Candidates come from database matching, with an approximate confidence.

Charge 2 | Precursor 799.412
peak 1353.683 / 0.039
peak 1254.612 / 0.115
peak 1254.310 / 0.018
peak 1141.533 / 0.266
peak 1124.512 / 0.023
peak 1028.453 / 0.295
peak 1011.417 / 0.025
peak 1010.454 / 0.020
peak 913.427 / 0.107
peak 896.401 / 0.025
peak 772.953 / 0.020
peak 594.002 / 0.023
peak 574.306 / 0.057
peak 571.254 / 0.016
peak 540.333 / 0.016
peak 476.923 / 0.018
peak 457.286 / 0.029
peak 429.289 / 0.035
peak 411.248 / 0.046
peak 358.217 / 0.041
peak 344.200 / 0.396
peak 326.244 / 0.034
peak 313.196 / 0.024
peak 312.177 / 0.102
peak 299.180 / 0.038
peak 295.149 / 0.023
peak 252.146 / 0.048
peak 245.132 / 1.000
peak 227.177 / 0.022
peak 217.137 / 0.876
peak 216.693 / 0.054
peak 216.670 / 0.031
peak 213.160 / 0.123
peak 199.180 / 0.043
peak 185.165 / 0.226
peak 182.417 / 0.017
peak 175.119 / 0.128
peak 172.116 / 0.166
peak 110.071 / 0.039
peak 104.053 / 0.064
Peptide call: MIVILDN[-17.0265]GGQYVHR 50%; alternatively MIVILDNGGQ[-17.0265]YVHR 25%; alternatively anything else 25%
Localization is not certain.
Identified fragments, assuming the first:
m/z 104.053: immonium M
m/z 110.071: immonium H
m/z 175.119: y1
m/z 185.165: int. IV-CO
m/z 199.180: int. IL-CO
m/z 213.160: int. IV
m/z 217.137: a2
m/z 227.177: int. IL
m/z 245.132: b2
m/z 295.149: y2-NH3
m/z 312.177: y2
m/z 326.244: int. IVI
m/z 344.200: b3
m/z 411.248: y3
m/z 429.289: a4
m/z 457.286: b4
m/z 574.306: y4
m/z 896.401: y8-NH3
m/z 913.427: y8
m/z 1010.454: y9-H2O
m/z 1011.417: y9-NH3
m/z 1028.453: y9
m/z 1124.512: y10-NH3
m/z 1141.533: y10
m/z 1254.612: y11
m/z 1353.683: y12

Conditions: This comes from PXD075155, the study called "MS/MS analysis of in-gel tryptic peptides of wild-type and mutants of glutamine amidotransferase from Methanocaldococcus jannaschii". Sample: Methanocaldococcus jannaschii. Proteins were proteolysed with trypsin. Spectrometer: Q Exactive HF.